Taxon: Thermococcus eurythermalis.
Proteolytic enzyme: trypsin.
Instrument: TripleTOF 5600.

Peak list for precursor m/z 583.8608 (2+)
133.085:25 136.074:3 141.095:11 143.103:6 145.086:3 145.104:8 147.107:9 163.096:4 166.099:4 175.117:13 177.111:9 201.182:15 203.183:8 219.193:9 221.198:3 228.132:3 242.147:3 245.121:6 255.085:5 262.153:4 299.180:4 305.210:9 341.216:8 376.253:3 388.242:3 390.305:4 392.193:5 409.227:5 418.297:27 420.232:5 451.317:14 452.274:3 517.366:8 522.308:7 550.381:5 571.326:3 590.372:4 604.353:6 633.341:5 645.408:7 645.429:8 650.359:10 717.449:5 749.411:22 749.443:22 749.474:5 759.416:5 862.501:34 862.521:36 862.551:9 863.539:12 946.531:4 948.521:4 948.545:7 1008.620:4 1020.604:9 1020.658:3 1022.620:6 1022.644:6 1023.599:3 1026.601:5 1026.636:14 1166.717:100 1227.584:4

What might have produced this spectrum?
[+304.2054]-IVQLFSR (0.99)

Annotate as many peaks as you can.
y_1 175.12 | y_2-NH3 245.12 | y_2 262.15 | a_1 390.31 | y_3-NH3 392.19 | y_3 409.23 | b_1 418.30 | b_2 517.37 | y_4 522.31 | y_5-NH3 633.34 | b_3 645.43 | y_5 650.36 | y_6 749.44

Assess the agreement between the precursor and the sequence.
Against the calculated m/z of 583.8636, the error is -4.8 ppm.

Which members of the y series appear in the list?
y1, y2, y3, y4, y5 and y6.

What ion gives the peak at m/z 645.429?
The m/z 645.429 peak is b_3, meaning the first 3 residues (IVQ), charge 1+.